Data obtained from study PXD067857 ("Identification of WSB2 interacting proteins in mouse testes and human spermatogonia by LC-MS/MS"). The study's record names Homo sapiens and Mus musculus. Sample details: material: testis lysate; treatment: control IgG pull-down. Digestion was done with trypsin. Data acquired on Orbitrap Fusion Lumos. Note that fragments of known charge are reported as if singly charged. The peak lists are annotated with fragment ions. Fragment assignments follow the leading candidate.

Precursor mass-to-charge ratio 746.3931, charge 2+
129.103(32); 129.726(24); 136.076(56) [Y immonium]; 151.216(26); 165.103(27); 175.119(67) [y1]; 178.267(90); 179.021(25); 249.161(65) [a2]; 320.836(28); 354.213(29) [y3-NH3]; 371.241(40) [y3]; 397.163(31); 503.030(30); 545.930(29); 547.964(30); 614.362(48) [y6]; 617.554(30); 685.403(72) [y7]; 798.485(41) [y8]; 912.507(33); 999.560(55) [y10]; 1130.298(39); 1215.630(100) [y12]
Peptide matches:
- IYDTSNLASGVPVR (secure)
Chemical formula: C65H106N18O22
Monoisotopic mass: 1490.7729 Da
Error: -0.8 ppm
Explained intensity: 55%
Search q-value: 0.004
Peptide ends: one end was not made by the enzyme
Order not shown by the fragments: I1-Y2, D3-T4, S5-N6, S9-V11, P12-V13